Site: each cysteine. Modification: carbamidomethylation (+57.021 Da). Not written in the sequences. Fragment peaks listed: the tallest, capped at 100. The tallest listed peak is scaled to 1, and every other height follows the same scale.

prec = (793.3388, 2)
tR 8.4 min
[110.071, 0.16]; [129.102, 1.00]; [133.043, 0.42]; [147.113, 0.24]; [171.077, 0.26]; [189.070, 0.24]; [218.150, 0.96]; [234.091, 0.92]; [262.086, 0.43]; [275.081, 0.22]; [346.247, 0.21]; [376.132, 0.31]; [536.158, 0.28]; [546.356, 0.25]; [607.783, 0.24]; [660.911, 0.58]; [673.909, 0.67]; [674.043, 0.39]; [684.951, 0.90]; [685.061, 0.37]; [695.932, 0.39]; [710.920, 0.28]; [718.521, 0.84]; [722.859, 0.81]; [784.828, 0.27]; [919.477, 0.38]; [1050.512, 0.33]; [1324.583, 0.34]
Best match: CTNCMEDETVKAK
Conf.: near certain
Next best: none found
Molecular formula: C61H104N18O25S3; Mass error: +3.0 ppm; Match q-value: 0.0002; From protein: Claudin-4 (Cldn4, O35054); Taxon: Mus musculus; Observed mass: 1584.663 Da; Order taken from the database: C1-T2, E6-E8, T9-V10
Annotated peaks:
129.102	y1-H2O+
133.043	a1+
147.113	y1+
218.150	y2+
234.091	a2+
262.086	b2+
275.081	internal NC
346.247	y3+
376.132	b3+
536.158	b4+
546.356	y5+
784.828	prec-NH3++
919.477	y8+
1050.512	y9+
1324.583	y11+

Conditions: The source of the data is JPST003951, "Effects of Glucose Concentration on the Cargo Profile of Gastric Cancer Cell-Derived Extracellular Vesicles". The sample analysed here came from Mus musculus. Sample details: strain: GAN-KP gastric cancer cells; material: extracellular vesicles from conditioned medium. Digestion: trypsin. Instrument of acquisition: Q Exactive.